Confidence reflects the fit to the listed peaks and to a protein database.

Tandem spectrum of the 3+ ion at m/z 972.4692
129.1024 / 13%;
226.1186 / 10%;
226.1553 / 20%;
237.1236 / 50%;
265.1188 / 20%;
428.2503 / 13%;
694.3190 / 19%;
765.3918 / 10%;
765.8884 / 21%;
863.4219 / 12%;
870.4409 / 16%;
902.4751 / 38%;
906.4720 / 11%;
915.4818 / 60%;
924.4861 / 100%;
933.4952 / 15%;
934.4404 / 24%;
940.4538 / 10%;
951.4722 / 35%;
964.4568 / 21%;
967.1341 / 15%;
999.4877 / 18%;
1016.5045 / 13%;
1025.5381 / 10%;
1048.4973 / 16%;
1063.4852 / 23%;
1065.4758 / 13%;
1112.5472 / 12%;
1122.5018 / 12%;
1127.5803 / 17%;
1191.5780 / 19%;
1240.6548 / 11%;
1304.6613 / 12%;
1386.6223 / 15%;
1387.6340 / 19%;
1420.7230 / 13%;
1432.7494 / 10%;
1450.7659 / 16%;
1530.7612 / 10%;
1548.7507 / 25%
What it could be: {"TYEEGLKHEANNPQLKEGLQNM[+15.9949]EAR": 0.90}
Modifications: oxidation on M22
Formula: C122H195N37O44S
Share of listed intensity explained: 33%
Cleavages seen: 6 of 24
Protein's organism: Homo sapiens
Measured neutral mass: 2914.386 Da
Stretches of unproven order: T1-Y2, E3-N12, P13-Q14, G18-R25
Peak annotations:
237.1236 a2
265.1188 b2
428.2503 int. EGLK
765.3918 y13++
870.4409 y8-CH4SO
934.4404 y8
940.4538 b8-H2O
999.4877 y9-CH4SO
1063.4852 y9
1127.5803 y10-CH4SO
1191.5780 y10
1304.6613 y11
1386.6223 b12
1387.6340 b12 13C

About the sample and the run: The analysed material came from Homo sapiens. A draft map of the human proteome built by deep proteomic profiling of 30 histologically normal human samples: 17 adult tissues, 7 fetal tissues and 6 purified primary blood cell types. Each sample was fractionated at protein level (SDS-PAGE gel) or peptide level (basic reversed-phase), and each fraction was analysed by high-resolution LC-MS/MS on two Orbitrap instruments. Conditions of this sample: clinical group: histologically normal; time: fetal; material: gut; extract: basic reversed-phase peptide fractionation; method: basic reversed-phase fractionation, LTQ Orbitrap Elite; fraction: 14. Digested with trypsin. Note that fragmentation was by HCD.